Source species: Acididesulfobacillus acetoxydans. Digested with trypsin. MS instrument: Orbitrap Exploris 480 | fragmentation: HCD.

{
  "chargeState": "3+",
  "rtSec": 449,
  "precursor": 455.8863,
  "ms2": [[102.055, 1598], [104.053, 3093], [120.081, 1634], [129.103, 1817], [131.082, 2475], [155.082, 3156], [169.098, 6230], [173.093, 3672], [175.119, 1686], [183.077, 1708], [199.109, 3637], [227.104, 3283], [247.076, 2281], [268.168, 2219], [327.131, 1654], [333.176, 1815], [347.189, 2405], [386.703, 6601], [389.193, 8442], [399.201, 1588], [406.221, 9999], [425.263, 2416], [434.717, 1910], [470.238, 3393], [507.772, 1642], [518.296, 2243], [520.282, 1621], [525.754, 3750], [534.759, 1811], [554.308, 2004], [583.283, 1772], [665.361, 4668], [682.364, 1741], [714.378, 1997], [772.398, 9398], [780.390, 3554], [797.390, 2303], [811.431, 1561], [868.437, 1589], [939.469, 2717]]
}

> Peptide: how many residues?
Its length is 12 residues.

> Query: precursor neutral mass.
Applying (m/z − 1.00728) × 3 yields 1364.637 Da.

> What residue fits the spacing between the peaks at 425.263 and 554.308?
The match is glutamate (E): gap 129.045, residue mass 129.043.

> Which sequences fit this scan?
1) EAPEAADQEHLR, probability 0.99

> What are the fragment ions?
* 175.119 = y1
* 425.263 = y3
* 554.308 = y4
* 682.364 = y5
* 797.390 = y6
* 399.201 = y6++
* 868.437 = y7
* 434.717 = y7++
* 939.469 = y8
* 470.238 = y8++
* 534.759 = y9++
* 583.283 = y10++
* 389.193 = y10+++
* 333.176 = y5-NH3++
* 525.754 = y9-H2O++
* 183.077 = b2-H2O
* 102.055 = a1
* 173.093 = a2